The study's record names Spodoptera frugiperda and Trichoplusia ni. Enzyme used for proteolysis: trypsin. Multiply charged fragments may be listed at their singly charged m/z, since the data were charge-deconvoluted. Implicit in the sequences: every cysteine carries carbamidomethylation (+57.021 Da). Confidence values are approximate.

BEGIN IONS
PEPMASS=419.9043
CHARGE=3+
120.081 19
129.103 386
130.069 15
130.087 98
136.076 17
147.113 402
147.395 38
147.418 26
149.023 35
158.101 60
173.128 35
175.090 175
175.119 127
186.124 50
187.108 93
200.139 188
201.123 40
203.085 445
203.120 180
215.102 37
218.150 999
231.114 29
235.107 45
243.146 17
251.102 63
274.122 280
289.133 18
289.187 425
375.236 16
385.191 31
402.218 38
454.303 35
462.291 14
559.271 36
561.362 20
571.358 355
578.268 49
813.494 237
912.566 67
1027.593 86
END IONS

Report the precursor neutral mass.
1256.691 Da, where the mass equals 3 times (m/z − 1.00728).

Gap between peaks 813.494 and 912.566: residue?
The gap comes to 99.072. The residue that fits is valine (V), residue mass 99.068.

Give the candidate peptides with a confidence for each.
MVDVGGKPVTVR
Estimated confidence: 99%

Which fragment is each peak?
y(5) (571.36), y(8) (813.49), a(2) (203.12), y(1) (175.12), y(10) (1027.59), y(9) (912.57), b(2) (231.11), int GGK (243.15), y(3) (375.24)

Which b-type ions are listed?
b2.